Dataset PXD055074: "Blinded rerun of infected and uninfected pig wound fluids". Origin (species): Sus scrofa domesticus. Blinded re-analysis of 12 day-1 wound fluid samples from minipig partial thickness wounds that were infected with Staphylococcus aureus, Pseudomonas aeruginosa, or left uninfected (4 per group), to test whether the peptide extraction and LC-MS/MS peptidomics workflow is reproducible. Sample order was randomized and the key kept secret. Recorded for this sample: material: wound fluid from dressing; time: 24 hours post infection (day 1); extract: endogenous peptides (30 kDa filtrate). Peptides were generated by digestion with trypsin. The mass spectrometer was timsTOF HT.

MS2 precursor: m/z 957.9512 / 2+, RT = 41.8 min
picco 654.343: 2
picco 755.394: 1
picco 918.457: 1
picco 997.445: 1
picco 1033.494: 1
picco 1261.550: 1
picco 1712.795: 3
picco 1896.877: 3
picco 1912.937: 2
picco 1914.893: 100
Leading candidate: GKFTDFWDYTPKPEPS
Estimated confidence: high
Taxon: Sus scrofa
Observed mass: 1913.888 Da
Peptide ends: one end was not made by the enzyme
Order not shown by the fragments: G1-W7, P11-E14, P15-S16
Matched peaks:
654.343 → y6
755.394 → y7
918.457 → y8
997.445 → b8
1033.494 → y9
1261.550 → b10
1712.795 → b14
1914.893 → precursor